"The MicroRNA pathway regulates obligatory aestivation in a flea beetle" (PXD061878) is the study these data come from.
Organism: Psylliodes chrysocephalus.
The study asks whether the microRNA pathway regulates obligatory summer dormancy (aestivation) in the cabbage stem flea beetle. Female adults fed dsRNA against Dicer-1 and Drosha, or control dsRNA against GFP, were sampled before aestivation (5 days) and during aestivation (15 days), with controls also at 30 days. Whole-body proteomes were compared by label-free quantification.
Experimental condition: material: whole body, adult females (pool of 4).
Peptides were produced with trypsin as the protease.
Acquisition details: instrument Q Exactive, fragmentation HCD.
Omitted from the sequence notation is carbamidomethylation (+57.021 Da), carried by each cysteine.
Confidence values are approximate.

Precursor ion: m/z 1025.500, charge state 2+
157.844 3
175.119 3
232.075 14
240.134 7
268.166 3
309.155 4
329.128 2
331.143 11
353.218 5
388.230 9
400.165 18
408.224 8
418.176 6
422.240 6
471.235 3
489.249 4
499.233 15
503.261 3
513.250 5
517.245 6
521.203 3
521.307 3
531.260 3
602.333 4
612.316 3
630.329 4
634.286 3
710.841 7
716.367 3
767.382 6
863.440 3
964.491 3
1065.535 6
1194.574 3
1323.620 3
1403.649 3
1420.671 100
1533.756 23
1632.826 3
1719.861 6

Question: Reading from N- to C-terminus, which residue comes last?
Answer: Arginine, written R.

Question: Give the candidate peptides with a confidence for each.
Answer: ACVSVLPEETTFNVDNVR 0.99

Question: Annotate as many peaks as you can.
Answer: y1 175.12, b2 232.08, b3 331.14, y3 388.23, b4-H2O 400.17, b4 418.18, a5 489.25, b5-H2O 499.23, y4 503.26, b5 517.25, y5 602.33, b6-H2O 612.32, b6 630.33, y12^2 710.84, y6 716.37, y13^2 767.38, y7 863.44, y8 964.49, y9 1065.54, y10 1194.57, y11 1323.62, y12-NH3 1403.65, y12 1420.67, y13 1533.76, y14 1632.83, y15 1719.86